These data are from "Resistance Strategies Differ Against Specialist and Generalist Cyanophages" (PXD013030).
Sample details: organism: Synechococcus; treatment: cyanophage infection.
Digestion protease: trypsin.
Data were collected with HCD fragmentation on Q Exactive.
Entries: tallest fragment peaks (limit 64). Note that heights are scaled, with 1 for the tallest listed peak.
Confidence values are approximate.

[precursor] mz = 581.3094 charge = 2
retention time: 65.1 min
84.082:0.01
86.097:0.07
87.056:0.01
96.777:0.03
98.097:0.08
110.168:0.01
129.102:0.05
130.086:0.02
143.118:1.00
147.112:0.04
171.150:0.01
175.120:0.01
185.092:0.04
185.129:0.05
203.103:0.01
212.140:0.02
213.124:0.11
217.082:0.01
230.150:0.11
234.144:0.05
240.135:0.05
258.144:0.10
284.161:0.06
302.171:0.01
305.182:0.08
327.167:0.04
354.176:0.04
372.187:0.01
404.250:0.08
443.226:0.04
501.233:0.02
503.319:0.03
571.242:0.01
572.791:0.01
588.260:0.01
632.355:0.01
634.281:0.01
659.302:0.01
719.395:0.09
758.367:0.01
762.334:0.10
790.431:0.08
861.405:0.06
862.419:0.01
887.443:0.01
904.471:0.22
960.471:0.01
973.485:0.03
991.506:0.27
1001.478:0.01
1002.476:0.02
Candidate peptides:
1) [Carbamidomethyl]-ISNASEVVASK, probability 80%
Measured neutral mass: 1160.604 Da
Fragment assignments: 147.112 -> y1, 234.144 -> y2, 305.182 -> y3, 404.250 -> y4, 503.319 -> y5, 632.355 -> y6, 719.395 -> y7, 790.431 -> y8, 904.471 -> y9, 991.506 -> y10, 258.144 -> b2, 372.187 -> b3, 443.226 -> b4, 659.302 -> b6, 758.367 -> b7, 129.102 -> y1-H2O, 130.086 -> y1-NH3, 887.443 -> y9-NH3, 973.485 -> y10-H2O, 240.135 -> b2-H2O, 354.176 -> b3-H2O, 143.118 -> a1, 230.150 -> a2, 572.791 -> prec-NH3 2+, 217.082 -> int SE, 84.082 -> Imm-K-NH3, 86.097 -> Imm-L/I, 87.056 -> Imm-N